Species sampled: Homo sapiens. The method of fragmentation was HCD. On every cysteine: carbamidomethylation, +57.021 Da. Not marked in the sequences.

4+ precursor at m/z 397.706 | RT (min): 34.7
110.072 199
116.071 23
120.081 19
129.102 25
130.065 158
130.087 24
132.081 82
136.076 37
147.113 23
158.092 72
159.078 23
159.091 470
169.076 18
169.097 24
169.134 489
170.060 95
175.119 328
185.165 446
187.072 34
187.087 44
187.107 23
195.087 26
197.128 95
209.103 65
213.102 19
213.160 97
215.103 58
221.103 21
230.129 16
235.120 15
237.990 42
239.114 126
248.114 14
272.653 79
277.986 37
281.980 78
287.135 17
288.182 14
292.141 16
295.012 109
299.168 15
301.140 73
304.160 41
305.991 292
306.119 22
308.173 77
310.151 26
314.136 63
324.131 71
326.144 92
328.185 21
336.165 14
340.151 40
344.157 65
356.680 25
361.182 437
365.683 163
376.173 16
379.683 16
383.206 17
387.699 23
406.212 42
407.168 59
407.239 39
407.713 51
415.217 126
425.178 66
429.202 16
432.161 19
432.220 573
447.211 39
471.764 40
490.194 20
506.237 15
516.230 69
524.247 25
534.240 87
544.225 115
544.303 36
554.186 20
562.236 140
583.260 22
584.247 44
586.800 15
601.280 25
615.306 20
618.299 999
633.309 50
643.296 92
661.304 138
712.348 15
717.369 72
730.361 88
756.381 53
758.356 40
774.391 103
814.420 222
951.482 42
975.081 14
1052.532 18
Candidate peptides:
1. LVDAHTHPVWAGER [99%]
PTMs: none | Molecular formula: C71H106N22O20 | Intensity explained: 64% | Source protein: Probable imidazolonepropionase (AMDHD1, Q96NU7) | Taxon: Homo sapiens | Neutral mass: 1586.795 Da | Residues whose order the peaks leave open: L1-V2, A4-H5
Identified fragments: {"imm. H": 110.072, "y(1)-NH3": 158.092, "internal DA-CO": 159.078, "imm. W": 159.091, "internal PV-CO": 169.134, "y(1)": 175.119, "a(2)": 185.165, "internal DA": 187.072, "internal VD-CO": 187.107, "internal PV": 197.128, "internal AH": 209.103, "b(2)": 213.160, "internal VD": 215.103, "internal HT-H2O": 221.103, "internal HP": 235.120, "internal HT": 239.114, "y(2)-NH3": 287.135, "internal AHT-H2O": 292.141, "y(5)-NH3 2+": 301.140, "y(2)": 304.160, "internal AHT": 310.151, "internal DAH": 324.131, "b(3)": 328.185, "internal THP": 336.165, "y(3)-NH3": 344.157, "y(3)": 361.182, "internal HTH": 376.173, "internal PVW": 383.206, "b(7) 2+": 387.699, "y(7) 2+": 407.713, "internal DAHT": 425.178, "y(4)": 432.220, "internal AHTH": 447.211, "y(5)-NH3": 601.280, "y(5)": 618.299, "y(6)": 717.369, "b(7)-H2O": 756.381, "b(7)": 774.391, "y(7)": 814.420, "y(8)": 951.482, "y(9)": 1052.532}